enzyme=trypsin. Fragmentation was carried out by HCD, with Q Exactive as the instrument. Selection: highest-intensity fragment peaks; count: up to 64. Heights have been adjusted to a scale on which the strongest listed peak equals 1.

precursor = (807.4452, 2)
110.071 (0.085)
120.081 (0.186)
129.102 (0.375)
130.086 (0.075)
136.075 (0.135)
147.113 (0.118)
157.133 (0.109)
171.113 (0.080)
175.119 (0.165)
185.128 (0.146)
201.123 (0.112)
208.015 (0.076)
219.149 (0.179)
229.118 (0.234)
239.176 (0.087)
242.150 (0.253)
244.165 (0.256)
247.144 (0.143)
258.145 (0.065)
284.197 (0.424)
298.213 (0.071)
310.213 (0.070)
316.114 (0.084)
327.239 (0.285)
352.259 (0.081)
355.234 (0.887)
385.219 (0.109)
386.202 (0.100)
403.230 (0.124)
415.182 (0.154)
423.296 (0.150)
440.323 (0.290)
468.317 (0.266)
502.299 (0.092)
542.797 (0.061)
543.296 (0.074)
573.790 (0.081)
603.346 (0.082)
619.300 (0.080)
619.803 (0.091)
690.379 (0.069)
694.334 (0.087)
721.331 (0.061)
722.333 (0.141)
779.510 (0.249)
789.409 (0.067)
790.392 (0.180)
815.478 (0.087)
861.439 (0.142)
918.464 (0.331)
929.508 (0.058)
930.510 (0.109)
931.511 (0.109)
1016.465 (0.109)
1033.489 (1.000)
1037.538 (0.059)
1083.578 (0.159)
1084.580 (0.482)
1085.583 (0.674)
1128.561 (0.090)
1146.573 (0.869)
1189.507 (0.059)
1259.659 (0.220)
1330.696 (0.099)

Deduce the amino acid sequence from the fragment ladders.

The neutral mass calculated from the precursor m/z 807.4452 and charge 2+ is 1612.876 Da.

y ions, from the C-terminus, starting at water plus a proton (19.018):
y1 147.113: +128.095 = K
y3 403.230: +256.117 = possibly Q + Q
y4 502.299: +99.069 = V
y5 603.346: +101.047 = T
y6 690.379: +87.033 = S
y8 861.439: +171.060 = a gap that may be G + N (this step gives no order)
y9 918.464: +57.025 = G
y10 1033.489: +115.025 = possibly D
y11 1146.573: +113.084 = L/I
y12 1259.659: +113.086 = L/I
y13 1330.696: +71.037 = A
Spacing between the final y ion and MH+: 283.19 = residues not identified by this step

b ladder as read from the N-terminus, with a proton (1.007) as the base:
b2 171.113: +170.106 = a gap that may be A + V, or G + L/I (this step gives no order)
b3 284.197: +113.084 = L/I
b4 355.234: +71.037 = A
b5 468.317: +113.083 = L/I

The steps fix (170.106 Da)LALL(115.025 Da)G(171.060 Da)STV(256.117 Da)K, where a mass stands for residues that they leave open. Each L may be isoleucine.

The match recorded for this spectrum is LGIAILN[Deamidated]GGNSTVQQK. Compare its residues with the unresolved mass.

170.106 = LG (calculated 170.106)
115.025 = N[Deamidated] (calculated 115.027)
171.060 = GN (calculated 171.064)
256.117 = QQ (calculated 256.117)
Peptide mass: 1612.878 Da (calculated).

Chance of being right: 0.99
Ion assignments: 129.10 = y1-H2O, 130.09 = y1-NH3, 147.11 = y1, 157.13 = internal-IA-CO, 171.11 = b2, 185.13 = internal-IA, 201.12 = internal-TV, 229.12 = internal-LN[Deamidated], 242.15 = internal-GIA, 258.15 = y2-NH3, 284.20 = b3, 298.21 = internal-IAI, 327.24 = a4, 355.23 = b4, 385.22 = y3-H2O, 386.20 = y3-NH3, 403.23 = y3, 440.32 = a5, 468.32 = b5, 502.30 = y4, 573.79 = y11++, 603.35 = y5, 690.38 = y6, 861.44 = y8, 918.46 = y9, 1016.47 = y10-NH3, 1033.49 = y10, 1128.56 = y11-H2O, 1146.57 = y11, 1259.66 = y12, 1330.70 = y13